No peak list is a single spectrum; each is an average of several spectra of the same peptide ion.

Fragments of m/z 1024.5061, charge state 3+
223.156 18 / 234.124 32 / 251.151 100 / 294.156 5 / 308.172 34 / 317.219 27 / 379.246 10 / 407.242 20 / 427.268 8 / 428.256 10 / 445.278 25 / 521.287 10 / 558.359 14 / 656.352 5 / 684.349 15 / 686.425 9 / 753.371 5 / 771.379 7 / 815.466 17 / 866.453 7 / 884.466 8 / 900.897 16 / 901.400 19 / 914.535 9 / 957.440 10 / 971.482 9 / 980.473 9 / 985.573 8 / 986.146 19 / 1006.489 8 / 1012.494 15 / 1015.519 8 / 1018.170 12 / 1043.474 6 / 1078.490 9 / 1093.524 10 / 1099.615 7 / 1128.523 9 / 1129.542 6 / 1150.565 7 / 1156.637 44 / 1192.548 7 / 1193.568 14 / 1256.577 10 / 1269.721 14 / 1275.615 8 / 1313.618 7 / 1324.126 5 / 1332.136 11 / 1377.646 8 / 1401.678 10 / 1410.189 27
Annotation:
y3 +LGK: 317.219
y4 +Q: 445.278
y5 +I: 558.359
y6 +Q: 686.425
y7 +E: 815.466
y8 +V: 914.535
y9 +A: 985.573
y10 +N: 1099.615
y11 +G: 1156.637
y12 +I: 1269.721
b2 +IH: 251.151
b3 +G: 308.172
b4 +V: 407.242
b5 +N: 521.287
b6 +Y: 684.349
b7 +S: 771.379
b8 +I: 884.466
y4-H2O: 427.268
y4-NH3: 428.256
b7-H2O: 753.371
b8-H2O: 866.453
a2: 223.156
a4: 379.246
a6: 656.352
internal-HGV: 294.156
Sequences that fit:
- IHGVNYSISSACATSAHCIGNAVEQIQLGK | 99%
Modifications: none
Matched intensity: 58%
Bond coverage: 17 of 29
Protein's organism: Escherichia coli
Residues whose order the peaks leave open: I1-H2, S9-C18, L28-K30

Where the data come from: The biological source of the sample is Escherichia coli. Fragmentation method: HCD.